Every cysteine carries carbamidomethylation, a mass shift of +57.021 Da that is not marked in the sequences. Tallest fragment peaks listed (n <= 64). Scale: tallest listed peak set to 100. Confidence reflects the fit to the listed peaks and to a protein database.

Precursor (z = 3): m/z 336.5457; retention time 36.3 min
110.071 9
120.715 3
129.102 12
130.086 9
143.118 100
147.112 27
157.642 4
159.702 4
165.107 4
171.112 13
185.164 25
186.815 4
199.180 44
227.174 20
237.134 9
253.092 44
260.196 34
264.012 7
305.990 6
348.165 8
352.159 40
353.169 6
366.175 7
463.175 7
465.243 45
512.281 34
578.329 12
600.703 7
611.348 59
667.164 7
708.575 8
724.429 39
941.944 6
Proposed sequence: AVILVHDIK (confidence 0.99)
Theoretical neutral mass: 1006.6175 Da
Precursor mass error: -2.2 ppm
From protein: Activating signal cointegrator 1 complex subunit 3 (ASCC3, Q8N3C0)
Location: 1701-1709
Taxon: Homo sapiens
Peak identities: 147.112 = y1, 260.196 = y2, 512.281 = y4, 611.348 = y5, 724.429 = y6, 171.112 = b2, 129.102 = y1-H2O, 130.086 = y1-NH3, 143.118 = a2, 199.180 = internal IL-CO, 227.174 = internal IL, 237.134 = internal VH, 253.092 = internal HD, 352.159 = internal VHD, 366.175 = internal HDI, 465.243 = internal LVHD, 110.071 = imm. H

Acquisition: Taxonomy: Homo sapiens. Proteins were cut into peptides with trypsin. Fragmentation technique: HCD.